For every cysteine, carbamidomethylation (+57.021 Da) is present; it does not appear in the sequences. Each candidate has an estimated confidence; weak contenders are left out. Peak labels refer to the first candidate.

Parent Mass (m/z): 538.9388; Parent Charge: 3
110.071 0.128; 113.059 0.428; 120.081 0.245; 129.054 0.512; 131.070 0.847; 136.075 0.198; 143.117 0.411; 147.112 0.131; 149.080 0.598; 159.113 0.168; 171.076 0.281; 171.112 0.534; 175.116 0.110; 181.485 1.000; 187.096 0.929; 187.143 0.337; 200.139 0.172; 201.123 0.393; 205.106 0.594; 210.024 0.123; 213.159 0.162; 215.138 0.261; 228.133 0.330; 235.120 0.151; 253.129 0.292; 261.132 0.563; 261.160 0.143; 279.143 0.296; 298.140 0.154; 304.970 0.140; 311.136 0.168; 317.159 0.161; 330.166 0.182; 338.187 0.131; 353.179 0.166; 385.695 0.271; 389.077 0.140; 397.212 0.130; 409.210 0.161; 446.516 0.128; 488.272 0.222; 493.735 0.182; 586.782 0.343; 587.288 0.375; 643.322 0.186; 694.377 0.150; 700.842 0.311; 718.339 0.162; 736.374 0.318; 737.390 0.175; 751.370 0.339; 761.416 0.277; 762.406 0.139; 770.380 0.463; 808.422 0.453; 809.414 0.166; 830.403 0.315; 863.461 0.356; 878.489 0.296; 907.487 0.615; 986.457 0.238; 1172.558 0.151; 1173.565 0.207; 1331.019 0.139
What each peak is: 253.129 -> y2, 770.380 -> y6, 385.695 -> y6^2, 986.457 -> y8, 493.735 -> y8^2, 1172.558 -> y10, 586.782 -> y10^2, 643.322 -> y11^2, 700.842 -> y12^2, 751.370 -> y13^2, 215.138 -> b2, 330.166 -> b3, 235.120 -> y2-18, 187.143 -> a2, 110.071 -> imm H, 136.075 -> imm Y, 587.288 -> y10^2 isotope, 1173.565 -> y10 isotope
Leading candidate: LTDISVTDPEKYPH [99%]
Modified residues: none
Chemical formula: C72H111N17O25
Calculated mass: 1613.7937 Da
Intensity explained: 24%
Bonds covered: 7 of 13
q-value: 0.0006
Source protein: U6 snRNA-associated Sm-like protein LSm2 (LSM2, Q9Y333)
Protein positions: 40-53
Taxon: Homo sapiens
Residues whose order the peaks leave open: S5-V6, T7-D8, P9-Y12, P13-H14

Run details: The biological source of the sample is Homo sapiens. Recorded for this sample: strain: HEK293T; material: cells; genotype: overexpression of FLAG-tagged LARS; extract: anti-FLAG affinity purification, in-gel digest of LARS band. Digestion was done with trypsin. The data come from Orbitrap Eclipse.